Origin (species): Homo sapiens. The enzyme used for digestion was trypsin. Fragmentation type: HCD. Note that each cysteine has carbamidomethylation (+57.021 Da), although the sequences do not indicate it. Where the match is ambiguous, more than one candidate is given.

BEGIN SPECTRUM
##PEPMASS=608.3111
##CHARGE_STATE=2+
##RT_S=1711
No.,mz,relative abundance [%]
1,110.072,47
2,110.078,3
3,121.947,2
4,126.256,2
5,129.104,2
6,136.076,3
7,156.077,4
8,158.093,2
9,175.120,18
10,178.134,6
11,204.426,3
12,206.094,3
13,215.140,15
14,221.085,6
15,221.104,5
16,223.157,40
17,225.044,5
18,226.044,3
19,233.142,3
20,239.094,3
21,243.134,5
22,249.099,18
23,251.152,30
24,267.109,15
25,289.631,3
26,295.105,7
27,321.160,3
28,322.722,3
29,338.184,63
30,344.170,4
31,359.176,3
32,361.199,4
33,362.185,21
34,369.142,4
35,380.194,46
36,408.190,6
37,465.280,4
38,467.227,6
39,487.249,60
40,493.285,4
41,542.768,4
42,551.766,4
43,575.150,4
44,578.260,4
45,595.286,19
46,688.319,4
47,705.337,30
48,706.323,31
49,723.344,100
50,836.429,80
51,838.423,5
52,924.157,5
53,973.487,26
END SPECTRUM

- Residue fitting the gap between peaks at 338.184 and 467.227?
  The step is 129.043; glutamate (E) has residue mass 129.043 and matches it.

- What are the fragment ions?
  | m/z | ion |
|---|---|
| 110.072 | Imm-H |
| 136.076 | Imm-Y |
| 158.093 | y1-NH3 |
| 175.120 | y1 |
| 215.140 | a2 |
| 223.157 | int. HI-CO |
| 243.134 | b2 |
| 249.099 | int. EH-H2O |
| 251.152 | int. HI |
| 267.109 | int. EH |
| 289.631 | y4-NH3^2 |
| 321.160 | y2-NH3 |
| 338.184 | y2 |
| 362.185 | b3-H2O |
| 380.194 | b3 |
| 467.227 | y3 |
| 487.249 | y7^2 |
| 542.768 | y8-H2O^2 |
| 551.766 | y8^2 |
| 578.260 | y4-NH3 |
| 595.286 | y4 |
| 705.337 | y5-H2O |
| 706.323 | y5-NH3 |
| 723.344 | y5 |
| 836.429 | y6 |
| 973.487 | y7 |

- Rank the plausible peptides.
  IEHIQQEYR
Estimated confidence: 99%

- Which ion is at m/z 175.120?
  For m/z 175.120, the assignment is y1: the last residue (R), charge 1+.

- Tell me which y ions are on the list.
  y1, y2, y3, y4, y5, y6, y7 and y8.